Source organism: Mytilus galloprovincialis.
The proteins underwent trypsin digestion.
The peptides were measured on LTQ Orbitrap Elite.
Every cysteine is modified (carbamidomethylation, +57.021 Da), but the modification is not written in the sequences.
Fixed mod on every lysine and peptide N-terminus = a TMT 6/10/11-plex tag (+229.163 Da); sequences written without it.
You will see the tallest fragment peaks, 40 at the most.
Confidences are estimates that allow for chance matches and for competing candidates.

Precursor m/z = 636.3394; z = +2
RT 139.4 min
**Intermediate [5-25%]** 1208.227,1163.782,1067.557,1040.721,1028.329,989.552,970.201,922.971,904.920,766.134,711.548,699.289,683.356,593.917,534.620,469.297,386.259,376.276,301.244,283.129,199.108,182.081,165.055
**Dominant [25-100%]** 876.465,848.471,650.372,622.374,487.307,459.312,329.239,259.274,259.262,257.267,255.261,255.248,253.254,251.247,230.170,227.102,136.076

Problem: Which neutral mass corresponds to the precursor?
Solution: That works out to 1270.664 Da: (m/z − 1.00728) × 2.

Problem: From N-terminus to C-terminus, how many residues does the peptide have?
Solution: 9 amino acid residues.

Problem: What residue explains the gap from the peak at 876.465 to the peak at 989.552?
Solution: Difference 113.087, in line with leucine or isoleucine (L/I) (residue mass 113.084).

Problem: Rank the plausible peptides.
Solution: VGTYPELTY
Estimated probability: 99%
Other possibilities: none

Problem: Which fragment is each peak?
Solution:
m/z 487.307: b3
m/z 650.372: b4
m/z 230.170: cleaved tag
m/z 622.374: a4
m/z 136.076: immonium Y
m/z 876.465: b6
m/z 848.471: a6
m/z 459.312: a3
m/z 329.239: b1
m/z 227.102: int(PE)
m/z 182.081: y1
m/z 386.259: b2
m/z 283.129: y2
m/z 301.244: a1
m/z 199.108: int(PE-CO)
m/z 469.297: b3-H2O
m/z 989.552: b7